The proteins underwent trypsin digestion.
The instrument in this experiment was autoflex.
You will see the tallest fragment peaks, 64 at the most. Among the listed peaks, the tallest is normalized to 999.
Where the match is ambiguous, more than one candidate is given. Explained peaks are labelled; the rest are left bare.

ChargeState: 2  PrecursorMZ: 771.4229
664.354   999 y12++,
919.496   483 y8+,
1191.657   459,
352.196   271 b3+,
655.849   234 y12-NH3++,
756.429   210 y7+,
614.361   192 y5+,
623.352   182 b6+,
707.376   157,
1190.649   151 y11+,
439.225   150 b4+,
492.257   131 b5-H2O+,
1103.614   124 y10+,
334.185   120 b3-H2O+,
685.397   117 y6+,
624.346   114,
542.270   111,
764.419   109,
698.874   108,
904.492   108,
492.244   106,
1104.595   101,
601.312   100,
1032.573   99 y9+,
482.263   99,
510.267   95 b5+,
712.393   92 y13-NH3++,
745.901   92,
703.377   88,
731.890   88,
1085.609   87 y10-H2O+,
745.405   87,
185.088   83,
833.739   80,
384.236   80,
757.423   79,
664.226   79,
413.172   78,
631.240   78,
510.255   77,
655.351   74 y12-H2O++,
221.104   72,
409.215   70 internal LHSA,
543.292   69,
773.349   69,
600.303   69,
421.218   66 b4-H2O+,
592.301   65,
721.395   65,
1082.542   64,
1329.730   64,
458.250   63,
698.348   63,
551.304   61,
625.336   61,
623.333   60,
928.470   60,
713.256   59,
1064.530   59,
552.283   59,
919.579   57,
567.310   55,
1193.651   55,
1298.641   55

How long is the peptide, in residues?
The peptide is 14 residues long.

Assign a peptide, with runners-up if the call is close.
TLHSAIYAARPDVK
Confidence: firm, 98%
Alternative assignments: none

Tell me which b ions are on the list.
b3, b4, b5 and b6.